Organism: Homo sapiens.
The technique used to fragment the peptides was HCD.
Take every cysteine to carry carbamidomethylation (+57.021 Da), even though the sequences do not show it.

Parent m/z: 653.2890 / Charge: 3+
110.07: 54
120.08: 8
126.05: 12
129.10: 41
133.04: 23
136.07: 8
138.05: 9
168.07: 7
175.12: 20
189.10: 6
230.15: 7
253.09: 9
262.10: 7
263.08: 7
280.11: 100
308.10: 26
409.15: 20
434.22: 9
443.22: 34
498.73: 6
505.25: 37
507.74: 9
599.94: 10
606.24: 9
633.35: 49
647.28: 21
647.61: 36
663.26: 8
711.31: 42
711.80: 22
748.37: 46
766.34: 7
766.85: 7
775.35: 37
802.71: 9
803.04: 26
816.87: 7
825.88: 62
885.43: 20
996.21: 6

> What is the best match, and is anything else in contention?
CFTKDYEEHDKACVR (0.99)

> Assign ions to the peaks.
m/z 280.11: a2
m/z 825.88: y13²⁺
m/z 110.07: H immonium
m/z 633.35: y5
m/z 748.37: y6
m/z 711.31: y11²⁺
m/z 775.35: y12²⁺
m/z 505.25: y4
m/z 647.61: precursor-NH3³⁺
m/z 443.22: y7²⁺
m/z 308.10: b2
m/z 133.04: a1
m/z 647.28: precursor-H2O³⁺
m/z 409.15: b3
m/z 175.12: y1
m/z 885.43: y7
m/z 599.94: y14³⁺
m/z 434.22: y3
m/z 507.74: y8²⁺
m/z 253.09: int. HD
m/z 136.07: Y immonium
m/z 120.08: F immonium
m/z 663.26: b10²⁺
m/z 230.15: int. TK
m/z 816.87: y13-H2O²⁺
m/z 766.85: y12-NH3²⁺
m/z 498.73: y8-H2O²⁺